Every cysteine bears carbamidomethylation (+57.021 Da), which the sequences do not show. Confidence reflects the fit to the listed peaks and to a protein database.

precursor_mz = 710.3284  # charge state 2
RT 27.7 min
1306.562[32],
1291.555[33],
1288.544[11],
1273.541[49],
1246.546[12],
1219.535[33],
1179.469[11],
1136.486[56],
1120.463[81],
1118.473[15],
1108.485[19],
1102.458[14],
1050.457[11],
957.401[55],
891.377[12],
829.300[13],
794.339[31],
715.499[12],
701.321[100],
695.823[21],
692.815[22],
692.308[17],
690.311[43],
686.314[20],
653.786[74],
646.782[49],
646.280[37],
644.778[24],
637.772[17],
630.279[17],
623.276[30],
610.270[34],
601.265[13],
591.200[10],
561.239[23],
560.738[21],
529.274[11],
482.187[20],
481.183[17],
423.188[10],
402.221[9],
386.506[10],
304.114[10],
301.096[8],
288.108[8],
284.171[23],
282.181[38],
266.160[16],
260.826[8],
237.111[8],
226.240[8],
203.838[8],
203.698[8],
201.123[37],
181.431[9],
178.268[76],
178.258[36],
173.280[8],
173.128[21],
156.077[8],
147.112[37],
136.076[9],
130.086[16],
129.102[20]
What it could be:
- ISVYYNEASSHK with a sodium ion in place of a proton (+21.982 Da); the site is not settled (high, 90%)
Neutral mass: 1418.642 Da
Peak identities: y1 +K (147.11); y2 +H (284.17); y5 +ASS (529.27); y7 +NE(+21.98) (794.34); y8 +Y (957.40); y9 +Y (1120.46); y9^2 (560.74); y10 +V (1219.54); y10^2 (610.27); y11 +S (1306.56); y11^2 (653.79); b2 +IS (201.12); b7 (891.38); b10 +ASS (1136.49); b11 +H (1273.54); y1-H2O (129.10); y1-NH3 (130.09); y2-H2O (266.16); y9-H2O (1102.46); y10-H2O^2 (601.27); y11-H2O (1288.54); y11-H2O^2 (644.78); b3-H2O (282.18); b10-H2O (1118.47); a2 (173.13); a10 (1108.49); precursor-H2O^2 (701.32); immonium Y (136.08); y9^2 isotope (561.24)

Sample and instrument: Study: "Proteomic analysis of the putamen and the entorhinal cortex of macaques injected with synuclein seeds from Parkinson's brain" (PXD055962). Experimental condition: organism: Papio (baboon). Cleavage enzyme: trypsin. The measurements used Orbitrap Fusion Lumos as the mass spectrometer and HCD for fragmentation.